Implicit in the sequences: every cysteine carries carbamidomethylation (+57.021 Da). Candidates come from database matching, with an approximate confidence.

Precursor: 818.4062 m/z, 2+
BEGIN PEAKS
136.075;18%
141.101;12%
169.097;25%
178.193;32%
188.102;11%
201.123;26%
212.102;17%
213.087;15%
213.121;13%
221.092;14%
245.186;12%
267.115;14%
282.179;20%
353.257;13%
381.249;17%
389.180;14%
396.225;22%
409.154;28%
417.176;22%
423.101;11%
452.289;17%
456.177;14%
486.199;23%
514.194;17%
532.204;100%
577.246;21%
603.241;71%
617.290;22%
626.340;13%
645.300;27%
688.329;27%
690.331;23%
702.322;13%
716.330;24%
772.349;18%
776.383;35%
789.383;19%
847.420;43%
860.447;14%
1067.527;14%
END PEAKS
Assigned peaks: Y immonium = 136.08; y(2)+ = 245.19; a(2)+ = 267.12; internal-PAI = 282.18; internal-PAIV = 381.25; internal-NPAI = 396.23; b(3)+ = 409.15; internal-PDGF = 417.18; internal-PAIVA = 452.29; internal-PDGFD = 532.20; b(5)+ = 577.25; b(6)+ = 690.33; y(7)+ = 776.38; y(8)+ = 847.42
Possible identities:
1. YMNPAIVAPDGFDII, 90%
Modified residues: none | Monoisotopic mass: 1634.8014 Da | Precursor error: -2.2 ppm | Bond coverage: 6 of 14 | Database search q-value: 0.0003 | From protein: Ras GTPase-activating-like protein IQGAP2 (IQGAP2, Q13576) | Protein's organism: Homo sapiens | Cleavage: one end was not made by the enzyme | Order not shown by the fragments: Y1-N3, P4-A5, P9-D13

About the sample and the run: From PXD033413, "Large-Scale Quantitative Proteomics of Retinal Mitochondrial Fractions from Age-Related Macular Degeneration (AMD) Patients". Organism of origin: Homo sapiens. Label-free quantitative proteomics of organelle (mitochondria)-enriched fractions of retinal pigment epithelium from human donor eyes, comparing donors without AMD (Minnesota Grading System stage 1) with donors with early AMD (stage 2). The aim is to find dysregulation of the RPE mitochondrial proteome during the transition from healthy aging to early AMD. Sample conditions: material: retinal pigment epithelium, organelle-enriched fraction; clinical group: early AMD (Minnesota Grading System stage 2). Proteolysis: trypsin. Mass spectrometer used: Orbitrap Fusion Lumos.